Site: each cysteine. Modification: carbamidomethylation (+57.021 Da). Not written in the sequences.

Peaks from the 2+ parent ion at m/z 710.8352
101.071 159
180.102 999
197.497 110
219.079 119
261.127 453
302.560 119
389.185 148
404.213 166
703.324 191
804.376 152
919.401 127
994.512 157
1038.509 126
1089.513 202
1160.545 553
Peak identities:
404.213  y4
703.324  y7
804.376  y8
919.401  y9
1089.513  y11
1160.545  y12
261.127  b2
389.185  b4
219.079  internal M(+15.99)A
Candidate: IM(+15.99)AGLDTPSN(+0.98)GEAK
ID confidence: near certain, 98%
Mods: oxidation on M2 and deamidation on N10
Molecular formula: C58H97N15O24S
Theoretical neutral mass: 1419.6552 Da
Error: +0.5 ppm
Share of listed intensity explained: 56%
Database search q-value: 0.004
Measured neutral mass: 1419.656 Da

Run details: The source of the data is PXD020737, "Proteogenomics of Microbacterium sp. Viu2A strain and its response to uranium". This sample is of Microbacterium sp. origin. The sample: strain: Viu2A. Protease used: trypsin. The instrument was Q Exactive HF.